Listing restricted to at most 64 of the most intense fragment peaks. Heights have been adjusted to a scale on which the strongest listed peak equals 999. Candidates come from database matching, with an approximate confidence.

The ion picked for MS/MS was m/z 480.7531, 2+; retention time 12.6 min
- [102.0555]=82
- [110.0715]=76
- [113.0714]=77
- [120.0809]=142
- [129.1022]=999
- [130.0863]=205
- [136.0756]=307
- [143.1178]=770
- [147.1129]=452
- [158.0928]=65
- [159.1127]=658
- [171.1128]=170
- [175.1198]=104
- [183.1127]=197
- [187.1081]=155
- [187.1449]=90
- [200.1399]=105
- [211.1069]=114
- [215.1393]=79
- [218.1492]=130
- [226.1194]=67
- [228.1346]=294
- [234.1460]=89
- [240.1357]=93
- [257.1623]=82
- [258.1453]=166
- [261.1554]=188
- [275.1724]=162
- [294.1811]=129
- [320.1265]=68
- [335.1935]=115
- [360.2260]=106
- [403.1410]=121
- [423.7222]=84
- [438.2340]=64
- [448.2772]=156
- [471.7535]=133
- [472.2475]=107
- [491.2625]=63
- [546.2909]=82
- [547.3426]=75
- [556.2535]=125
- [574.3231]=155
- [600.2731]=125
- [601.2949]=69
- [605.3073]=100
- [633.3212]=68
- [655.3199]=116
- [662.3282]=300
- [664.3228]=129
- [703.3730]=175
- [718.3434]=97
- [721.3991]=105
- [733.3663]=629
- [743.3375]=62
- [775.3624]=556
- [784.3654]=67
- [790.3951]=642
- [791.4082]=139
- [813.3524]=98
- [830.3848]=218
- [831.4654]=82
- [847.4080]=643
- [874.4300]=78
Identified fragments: 147.1129 y1+; 261.1554 y2+; 360.2260 y3+; 491.2625 y4+; 605.3073 y5+; 662.3282 y6+; 733.3663 y7+; 847.4080 y8+; 228.1346 b2+; 129.1022 y1-H2O+; 130.0863 y1-NH3+; 830.3848 y8-NH3+; 211.1069 b2-NH3+; 200.1399 a2+
Putative peptide: INAGNMVNK (prob. 0.99)
Mods: none
Molecular formula: C39H69N13O13S
Matched intensity: 36%
Backbone bonds with an ion: 8 of 8
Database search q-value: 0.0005
Source protein: TonB-dependent receptor plug (Celly_2491, F0RI27)
Taxon: Cellulophaga lytica
Peptide ends: one end was not made by the enzyme

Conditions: Species in the dataset: Cellulophaga lytica and Pseudosulfitobacter pseudonitzschiae. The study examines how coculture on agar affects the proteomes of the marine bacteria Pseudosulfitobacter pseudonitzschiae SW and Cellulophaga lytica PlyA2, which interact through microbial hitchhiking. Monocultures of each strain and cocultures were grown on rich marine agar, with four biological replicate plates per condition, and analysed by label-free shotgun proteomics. Recorded for this sample: material: cells from agar colonies; medium: RMAR agar (1.2% agar). The peptides result from digestion with trypsin. The measurements used Orbitrap Exploris 480 as the mass spectrometer and HCD for fragmentation.